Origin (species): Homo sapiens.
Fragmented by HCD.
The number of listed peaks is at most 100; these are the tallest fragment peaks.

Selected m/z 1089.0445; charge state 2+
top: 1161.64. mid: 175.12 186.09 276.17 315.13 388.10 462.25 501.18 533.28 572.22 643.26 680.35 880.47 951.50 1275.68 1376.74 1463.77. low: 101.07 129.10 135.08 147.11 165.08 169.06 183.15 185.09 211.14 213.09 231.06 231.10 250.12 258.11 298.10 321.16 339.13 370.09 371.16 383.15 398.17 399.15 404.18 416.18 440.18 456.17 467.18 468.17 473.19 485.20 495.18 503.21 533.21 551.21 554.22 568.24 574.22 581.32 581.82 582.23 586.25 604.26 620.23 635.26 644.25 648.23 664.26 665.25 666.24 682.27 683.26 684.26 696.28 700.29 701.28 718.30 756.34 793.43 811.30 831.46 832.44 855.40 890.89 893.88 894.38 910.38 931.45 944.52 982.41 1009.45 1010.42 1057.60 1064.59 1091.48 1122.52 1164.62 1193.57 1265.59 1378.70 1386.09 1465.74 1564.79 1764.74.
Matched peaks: 175.12 = y1 +R, 276.17 = y2 +T, 462.25 = y3 +W, 533.28 = y4 +A, 680.35 = y5 +F, 793.43 = y6 +I, 880.47 = y7 +S, 951.50 = y8 +A, 1064.59 = y9 +I, 1161.64 = y10 +P, 581.32 = y10^2+, 1275.68 = y11 +N, 1376.74 = y12 +T, 1463.77 = y13 +S, 931.45 = y17-NH3^2+, 183.15 = internal-PI-CO, 186.09 = internal-GQ, 211.14 = internal-PI, 213.09 = internal-ET-H2O, 231.10 = internal-ET, 258.11 = internal-QE, 315.13 = internal-GQE, 404.18 = internal-TSTN, 416.18 = internal-GQET, 101.07 = imm(Q)
Potential peptides: {"(ac)-QKGQETSTNPIASIFAWTR": 0.90}
Backbone bonds with an ion: 13 of 18